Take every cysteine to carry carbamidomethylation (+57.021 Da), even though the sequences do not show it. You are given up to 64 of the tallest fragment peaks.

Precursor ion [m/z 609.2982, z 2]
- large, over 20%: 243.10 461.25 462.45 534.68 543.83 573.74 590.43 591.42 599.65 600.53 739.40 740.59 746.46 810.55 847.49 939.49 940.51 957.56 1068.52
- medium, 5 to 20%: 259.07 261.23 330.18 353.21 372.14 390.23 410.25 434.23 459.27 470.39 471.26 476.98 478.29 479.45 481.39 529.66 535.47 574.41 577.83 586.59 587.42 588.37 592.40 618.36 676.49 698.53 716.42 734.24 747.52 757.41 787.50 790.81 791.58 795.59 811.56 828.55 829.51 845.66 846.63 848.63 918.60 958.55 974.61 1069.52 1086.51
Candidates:
  EGIAKEEAEEL | confident, 99%
Formula: C51H84N12O22 | Monoisotopic mass: 1216.5823 Da | Precursor error: -0.4 ppm | Observed mass: 1216.582 Da | Order not shown by the fragments: E1-I3, K5-E6
Peak assignments:
- y2, 261.23
- y3, 390.23
- y4, 461.25
- y5, 590.43
- y7, 847.49
- y8, 918.60
- b7, 757.41
- b8, 828.55
- b9, 957.56
- b10, 1086.51
- b10(2+), 543.83
- b4-18, 353.21
- b5-18, 481.39
- b7-18, 739.40
- b8-18, 810.55
- b9-18, 939.49
- b10-18, 1068.52
- b8-18 iso1, 811.56
- y7 iso1, 848.63
- b9 iso1, 958.55

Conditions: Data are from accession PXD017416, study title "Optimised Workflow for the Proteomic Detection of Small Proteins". Derived from Bacillus subtilis subsp. subtilis str. 168. Sample details: strain: 168 trp+; material: cells (intracellular proteins); extract: Lys-C digest; method: LTQ Orbitrap Elite, CID. Dissociation method: CID. Fragment m/z values are accurate only to about 0.5.